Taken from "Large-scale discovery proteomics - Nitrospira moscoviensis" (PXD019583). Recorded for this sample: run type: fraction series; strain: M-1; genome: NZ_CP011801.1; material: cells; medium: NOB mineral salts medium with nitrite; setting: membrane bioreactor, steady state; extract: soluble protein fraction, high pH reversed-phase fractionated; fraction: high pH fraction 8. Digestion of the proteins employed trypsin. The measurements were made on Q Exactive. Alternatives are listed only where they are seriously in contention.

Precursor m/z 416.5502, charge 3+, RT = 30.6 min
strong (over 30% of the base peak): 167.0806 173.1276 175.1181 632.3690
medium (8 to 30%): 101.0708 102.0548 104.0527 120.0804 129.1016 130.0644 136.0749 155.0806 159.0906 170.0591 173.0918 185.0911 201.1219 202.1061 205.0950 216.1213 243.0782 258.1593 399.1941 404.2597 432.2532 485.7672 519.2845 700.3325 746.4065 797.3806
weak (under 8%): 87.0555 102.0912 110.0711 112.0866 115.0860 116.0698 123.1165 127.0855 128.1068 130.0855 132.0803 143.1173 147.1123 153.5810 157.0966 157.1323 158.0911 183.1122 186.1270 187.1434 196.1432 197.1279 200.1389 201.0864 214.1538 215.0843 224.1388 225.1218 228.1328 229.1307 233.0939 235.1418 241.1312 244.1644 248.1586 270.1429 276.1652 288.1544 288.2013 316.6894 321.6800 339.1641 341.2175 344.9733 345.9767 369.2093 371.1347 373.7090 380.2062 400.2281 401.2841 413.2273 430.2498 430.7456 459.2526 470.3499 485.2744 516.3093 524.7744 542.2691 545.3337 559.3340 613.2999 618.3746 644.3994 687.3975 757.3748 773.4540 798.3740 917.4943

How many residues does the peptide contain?
The peptide has 10 residues.

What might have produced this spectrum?
1. EMQLNLDKTR	99%

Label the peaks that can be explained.
175.1181 = y1, 276.1652 = y2, 404.2597 = y3, 519.2845 = y4, 632.3690 = y5, 316.6894 = y5++, 746.4065 = y6, 373.7090 = y6++, 430.2498 = y7++, 158.0911 = y1-NH3, 485.2744 = y8-H2O++, 485.7672 = y8-NH3++, 243.0782 = b2-H2O, 371.1347 = b3-H2O, 102.0548 = a1, 233.0939 = a2, 341.2175 = internal LNL, 87.0555 = immonium N, 101.0708 = immonium Q, 104.0527 = immonium M, 112.0866 = immonium R-NH3

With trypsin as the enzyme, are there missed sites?
1 (after K8).

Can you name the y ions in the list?
y1, y2, y3, y4, y5, y6 and y7.

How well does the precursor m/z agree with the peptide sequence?
That is an error of -4.2 ppm, since the calculated m/z is 416.5519.

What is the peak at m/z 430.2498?
m/z 430.2498 is identified as y7++, representing the last 7 residues (LNLDKTR), charge 2+.